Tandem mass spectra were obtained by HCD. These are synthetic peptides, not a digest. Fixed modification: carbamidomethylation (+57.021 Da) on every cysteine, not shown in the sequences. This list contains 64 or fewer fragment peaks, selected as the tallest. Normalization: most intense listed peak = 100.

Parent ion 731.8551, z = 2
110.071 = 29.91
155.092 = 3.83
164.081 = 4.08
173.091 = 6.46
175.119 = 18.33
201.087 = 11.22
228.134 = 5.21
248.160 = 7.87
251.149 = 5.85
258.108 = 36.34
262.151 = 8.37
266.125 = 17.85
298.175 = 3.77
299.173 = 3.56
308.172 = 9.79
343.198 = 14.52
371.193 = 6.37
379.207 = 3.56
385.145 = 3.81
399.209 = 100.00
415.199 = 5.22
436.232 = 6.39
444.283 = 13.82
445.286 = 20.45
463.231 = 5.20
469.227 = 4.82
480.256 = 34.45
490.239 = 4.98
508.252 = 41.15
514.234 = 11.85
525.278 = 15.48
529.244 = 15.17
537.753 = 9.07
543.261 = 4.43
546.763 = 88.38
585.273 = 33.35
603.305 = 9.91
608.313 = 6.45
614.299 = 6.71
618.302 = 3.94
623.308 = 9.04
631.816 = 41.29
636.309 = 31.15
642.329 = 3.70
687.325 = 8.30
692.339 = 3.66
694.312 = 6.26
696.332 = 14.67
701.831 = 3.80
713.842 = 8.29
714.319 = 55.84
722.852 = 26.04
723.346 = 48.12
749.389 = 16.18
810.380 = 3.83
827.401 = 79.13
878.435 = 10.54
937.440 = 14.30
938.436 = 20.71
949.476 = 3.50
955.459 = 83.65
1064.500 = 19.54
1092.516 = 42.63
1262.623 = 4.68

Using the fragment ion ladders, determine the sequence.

Precursor record: m/z 731.8551 | charge 2+ | neutral mass 1461.696 Da.

y ladder, read from the C-terminal end, beginning with water plus a proton (19.018):
y1 175.119: +156.101 = R
y2 262.151: +87.032 = S
y3 399.209: +137.058 = H
y4 514.234: +115.025 = D
y5 585.273: +71.039 = A
y6 714.319: +129.046 = E
y7 827.401: +113.082 = L/I
y8 955.459: +128.058 = Q
y9 1092.516: +137.057 = H
y11 1262.623: +170.107 = perhaps A + V, or G + L/I (order unknown)
Subtract the last y ion from the whole peptide (MH+): 200.08 = perhaps A + E (order unknown)

b ions: N-terminus first, starting mass one proton (1.007):
b2 201.087: +200.080 = perhaps A + E (order unknown)
b3 258.108: +57.021 = G
b4 371.193: +113.085 = L/I
b5 508.252: +137.059 = H
b6 636.309: +128.057 = Q
b7 749.389: +113.080 = L/I
b8 878.435: +129.046 = E
b9 949.476: +71.041 = A
b10 1064.500: +115.024 = D
What is left from the last b ion to MH+ less water: 380.19 = residues not identified by this step

These singly charged ions give only part of the sequence: [gap 200.080]GLHQLEADHSR. L = Leu or Ile.

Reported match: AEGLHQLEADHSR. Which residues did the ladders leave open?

The gap of 200.080 is AE, calculated 200.080.
Calculated mass 1461.696 Da; observed 1461.696 Da.

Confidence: confident
Labelled peaks:
mz,ion
110.071,H immonium
173.091,a2+
175.119,y1+
201.087,b2+
251.149,int. LH
258.108,b3+
262.151,y2+
266.125,int. HQ
308.172,int. GLH
343.198,a4+
371.193,b4+
379.207,int. LHQ
399.209,y3+
436.232,int. GLHQ
469.227,y8-H2O++
480.256,a5+
490.239,b5-H2O+
508.252,b5+
514.234,y4+
537.753,y9-H2O++
546.763,y9++
585.273,y5+
603.305,y10++
608.313,a6+
618.302,b6-H2O+
623.308,y11-NH3++
631.816,y11++
636.309,b6+
687.325,y12-H2O++
696.332,y12++
714.319,y6+
722.852,parent-H2O++
723.346,parent-NH3++
749.389,b7+
810.380,y7-NH3+
827.401,y7+
878.435,b8+
937.440,y8-H2O+
938.436,y8-NH3+
949.476,b9+
955.459,y8+
1064.500,b10+
1092.516,y9+
1262.623,y11+